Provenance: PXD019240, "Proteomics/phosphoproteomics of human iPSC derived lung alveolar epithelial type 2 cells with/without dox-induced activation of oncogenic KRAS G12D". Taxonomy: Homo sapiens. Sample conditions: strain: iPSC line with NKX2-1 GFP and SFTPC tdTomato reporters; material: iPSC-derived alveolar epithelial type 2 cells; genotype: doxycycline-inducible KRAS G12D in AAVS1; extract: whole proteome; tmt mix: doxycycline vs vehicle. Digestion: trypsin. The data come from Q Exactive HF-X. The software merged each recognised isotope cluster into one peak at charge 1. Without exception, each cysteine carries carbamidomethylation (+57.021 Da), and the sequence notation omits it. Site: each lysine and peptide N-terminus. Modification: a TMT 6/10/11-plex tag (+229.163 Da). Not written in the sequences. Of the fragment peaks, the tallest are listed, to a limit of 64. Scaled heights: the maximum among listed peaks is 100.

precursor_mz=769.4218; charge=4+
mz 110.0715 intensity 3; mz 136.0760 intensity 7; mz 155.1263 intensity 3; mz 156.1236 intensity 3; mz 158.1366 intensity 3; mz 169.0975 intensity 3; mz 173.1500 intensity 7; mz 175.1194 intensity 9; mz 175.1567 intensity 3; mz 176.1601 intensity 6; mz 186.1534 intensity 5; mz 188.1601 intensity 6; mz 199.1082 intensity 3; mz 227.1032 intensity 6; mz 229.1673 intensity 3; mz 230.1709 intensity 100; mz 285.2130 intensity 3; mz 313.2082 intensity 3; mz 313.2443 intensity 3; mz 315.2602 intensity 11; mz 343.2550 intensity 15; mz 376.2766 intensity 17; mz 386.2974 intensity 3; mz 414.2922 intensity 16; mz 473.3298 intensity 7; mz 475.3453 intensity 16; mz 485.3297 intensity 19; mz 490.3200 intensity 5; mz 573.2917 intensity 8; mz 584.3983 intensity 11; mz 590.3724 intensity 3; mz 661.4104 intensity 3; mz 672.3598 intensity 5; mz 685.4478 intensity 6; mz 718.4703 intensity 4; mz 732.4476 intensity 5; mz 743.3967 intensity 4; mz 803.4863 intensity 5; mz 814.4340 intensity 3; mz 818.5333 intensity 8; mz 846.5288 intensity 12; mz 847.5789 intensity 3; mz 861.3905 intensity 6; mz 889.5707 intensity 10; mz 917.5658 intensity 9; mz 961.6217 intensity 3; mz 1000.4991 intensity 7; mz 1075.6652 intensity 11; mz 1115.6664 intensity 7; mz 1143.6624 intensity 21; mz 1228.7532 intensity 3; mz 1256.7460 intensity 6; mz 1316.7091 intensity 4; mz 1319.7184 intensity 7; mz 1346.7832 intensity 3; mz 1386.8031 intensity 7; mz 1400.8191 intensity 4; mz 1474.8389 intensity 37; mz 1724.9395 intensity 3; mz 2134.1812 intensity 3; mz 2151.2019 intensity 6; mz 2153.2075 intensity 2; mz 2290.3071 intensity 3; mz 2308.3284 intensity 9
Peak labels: 175.12 = y1 +R, 861.39 = y7, 718.47 = b2 +MK, 846.53 = b3 +Q, 917.57 = b4 +A, 1143.66 = b6 +PE, 1256.75 = b7 +I, 818.53 = a3, 889.57 = a4, 1115.67 = a6, 1228.75 = a7, 230.17 = whole tag
Interpretation: MKQAPEILGSANGKTPSCEVNR
P(correct): 0.90
Calculated monoisotopic mass: 3073.6621 Da
Precursor error: -1.3 ppm
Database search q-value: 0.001
Species: Homo sapiens
Stretches of unproven order: M1-K2, P5-E6, L8-T15, P16-N21